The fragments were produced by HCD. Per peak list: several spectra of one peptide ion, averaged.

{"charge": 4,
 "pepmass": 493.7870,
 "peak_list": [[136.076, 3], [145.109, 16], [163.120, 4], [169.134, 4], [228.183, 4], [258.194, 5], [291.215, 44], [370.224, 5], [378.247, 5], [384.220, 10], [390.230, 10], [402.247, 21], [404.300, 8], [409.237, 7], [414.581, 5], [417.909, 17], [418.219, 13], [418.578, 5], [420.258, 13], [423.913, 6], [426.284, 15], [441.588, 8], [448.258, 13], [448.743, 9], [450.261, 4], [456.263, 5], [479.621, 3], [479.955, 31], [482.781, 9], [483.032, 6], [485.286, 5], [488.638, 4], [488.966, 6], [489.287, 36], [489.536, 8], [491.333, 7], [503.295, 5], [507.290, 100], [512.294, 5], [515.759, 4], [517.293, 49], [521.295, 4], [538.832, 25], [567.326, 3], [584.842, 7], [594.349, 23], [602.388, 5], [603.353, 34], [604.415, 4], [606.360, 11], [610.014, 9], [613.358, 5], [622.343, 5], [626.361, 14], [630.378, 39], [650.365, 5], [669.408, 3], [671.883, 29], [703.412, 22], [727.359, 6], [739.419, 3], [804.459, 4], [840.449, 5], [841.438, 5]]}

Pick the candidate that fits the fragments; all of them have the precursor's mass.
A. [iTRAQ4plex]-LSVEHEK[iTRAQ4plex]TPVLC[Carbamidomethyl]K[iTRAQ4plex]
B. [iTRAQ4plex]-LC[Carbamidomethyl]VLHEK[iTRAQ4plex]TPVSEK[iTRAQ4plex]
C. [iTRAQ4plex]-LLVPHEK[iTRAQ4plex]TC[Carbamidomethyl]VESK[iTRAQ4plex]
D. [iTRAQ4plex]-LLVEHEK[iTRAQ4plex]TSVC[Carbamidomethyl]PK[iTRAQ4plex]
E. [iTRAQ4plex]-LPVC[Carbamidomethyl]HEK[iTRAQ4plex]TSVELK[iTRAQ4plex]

[iTRAQ4plex]-LC[Carbamidomethyl]VLHEK[iTRAQ4plex]TPVSEK[iTRAQ4plex], choice B. Matched fragment ions of the b and y series: 3 for A, 20 for B, 8 for C, 4 for D and 5 for E.

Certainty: secure
Identified fragments: 145.109 -> cleaved tag, 258.194 -> b1, 291.215 -> y1, 384.220 -> b5 2+, 390.230 -> b7 3+, 402.247 -> y2-H2O, 420.258 -> y2, 423.913 -> b8 3+, 448.258 -> y9 3+, 448.743 -> b6 2+, 456.263 -> b9 3+, 485.286 -> int. EK[iTRAQ4plex]T-H2O, 489.287 -> b10 3+, 489.536 -> precursor-NH3 4+, 503.295 -> int. EK[iTRAQ4plex]T, 507.290 -> y3, 517.293 -> b3, 538.832 -> y7 2+, 584.842 -> b7 2+, 594.349 -> y8-H2O 2+, 602.388 -> a4, 603.353 -> y8 2+, 606.360 -> y4, 626.361 -> b8-H2O 2+, 630.378 -> b4, 671.883 -> y9 2+, 703.412 -> y5, 804.459 -> y6